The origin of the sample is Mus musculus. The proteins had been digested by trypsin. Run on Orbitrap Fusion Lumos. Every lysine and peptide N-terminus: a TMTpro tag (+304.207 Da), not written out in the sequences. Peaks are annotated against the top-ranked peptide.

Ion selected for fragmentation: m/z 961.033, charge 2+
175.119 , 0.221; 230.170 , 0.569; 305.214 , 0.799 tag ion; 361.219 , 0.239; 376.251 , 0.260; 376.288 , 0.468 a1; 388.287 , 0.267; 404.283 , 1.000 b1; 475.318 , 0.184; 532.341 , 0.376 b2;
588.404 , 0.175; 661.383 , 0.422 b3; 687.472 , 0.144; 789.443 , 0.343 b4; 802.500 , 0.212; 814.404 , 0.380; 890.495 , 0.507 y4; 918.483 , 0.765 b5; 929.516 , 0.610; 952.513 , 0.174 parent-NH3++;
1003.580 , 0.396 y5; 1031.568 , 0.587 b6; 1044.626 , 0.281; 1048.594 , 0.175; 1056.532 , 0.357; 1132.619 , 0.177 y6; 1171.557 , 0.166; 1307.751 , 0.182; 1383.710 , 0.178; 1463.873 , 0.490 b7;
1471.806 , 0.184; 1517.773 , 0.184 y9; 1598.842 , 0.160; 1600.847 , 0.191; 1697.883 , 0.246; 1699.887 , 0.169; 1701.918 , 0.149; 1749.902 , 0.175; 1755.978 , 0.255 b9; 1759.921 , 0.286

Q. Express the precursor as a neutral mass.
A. 1920.051 Da; that is (m/z − 1.00728) times 2.

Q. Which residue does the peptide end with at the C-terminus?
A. That is phenylalanine (F).

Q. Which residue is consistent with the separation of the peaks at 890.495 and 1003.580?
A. Between the peaks lies a gap of 113.085, matching leucine or isoleucine (L/I), for which the residue mass is 113.084.

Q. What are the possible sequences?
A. VQEQELKYEF (prob. 0.99)